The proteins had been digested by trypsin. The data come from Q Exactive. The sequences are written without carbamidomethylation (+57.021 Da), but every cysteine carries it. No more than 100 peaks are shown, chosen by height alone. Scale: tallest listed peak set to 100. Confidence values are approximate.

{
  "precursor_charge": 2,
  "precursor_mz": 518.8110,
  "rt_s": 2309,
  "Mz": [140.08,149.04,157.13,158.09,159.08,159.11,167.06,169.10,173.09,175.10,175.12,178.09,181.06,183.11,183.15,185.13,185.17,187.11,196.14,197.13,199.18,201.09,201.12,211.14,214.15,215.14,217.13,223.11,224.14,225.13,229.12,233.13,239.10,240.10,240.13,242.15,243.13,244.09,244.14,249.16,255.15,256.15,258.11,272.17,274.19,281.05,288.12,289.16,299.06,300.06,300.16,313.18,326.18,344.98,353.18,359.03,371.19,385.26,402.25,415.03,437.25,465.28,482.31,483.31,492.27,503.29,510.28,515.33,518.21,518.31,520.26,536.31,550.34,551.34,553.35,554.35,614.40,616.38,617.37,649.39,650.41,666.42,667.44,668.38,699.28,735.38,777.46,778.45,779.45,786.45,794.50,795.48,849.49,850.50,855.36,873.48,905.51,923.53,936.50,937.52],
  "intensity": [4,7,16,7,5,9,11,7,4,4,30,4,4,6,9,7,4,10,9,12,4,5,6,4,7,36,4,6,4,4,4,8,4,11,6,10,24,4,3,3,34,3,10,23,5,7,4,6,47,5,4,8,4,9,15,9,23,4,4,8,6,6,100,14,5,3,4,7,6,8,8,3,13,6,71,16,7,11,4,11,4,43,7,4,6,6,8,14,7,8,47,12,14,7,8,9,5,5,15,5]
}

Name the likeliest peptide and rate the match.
{"LEQLAPLPR": 0.99}

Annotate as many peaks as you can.
y(1) +R at 175.12, y(2) +P at 272.17, y(3) +L at 385.26, y(4) +P at 482.31, y(5) +A at 553.35, y(6) +L at 666.42, y(7) +Q at 794.50, y(8) +E at 923.53, b(2) +LE at 243.13, b(3) +Q at 371.19, y(1)-NH3 at 158.09, y(2)-NH3 at 255.15, y(4)-NH3 at 465.28, y(5)-NH3 at 536.31, y(6)-NH3 at 649.39, y(7)-NH3 at 777.46, y(8)-H2O at 905.51, b(2)-H2O at 225.13, b(3)-H2O at 353.18, a(2) at 215.14, LA-CO internal at 157.13, AP internal at 169.10, PL-CO internal at 183.15, LA internal at 185.13, PL internal at 211.14, EQ-H2O internal at 240.10, QL internal at 242.15, EQ internal at 258.11, QLA internal at 313.18, b(2) isotope at 244.14, y(2)-NH3 isotope at 256.15, y(4) isotope at 483.31, y(5) isotope at 554.35

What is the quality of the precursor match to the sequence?
Calculation gives m/z 518.8111, hence an error of -0.2 ppm.

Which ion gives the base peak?
The peak at m/z 482.31 belongs to y(4), i.e. the last 4 residues (PLPR), charge 1+.

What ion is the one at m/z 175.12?
Assignment for m/z 175.12: y(1), i.e. the last residue (R), charge 1+.

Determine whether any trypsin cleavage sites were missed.
No site was missed.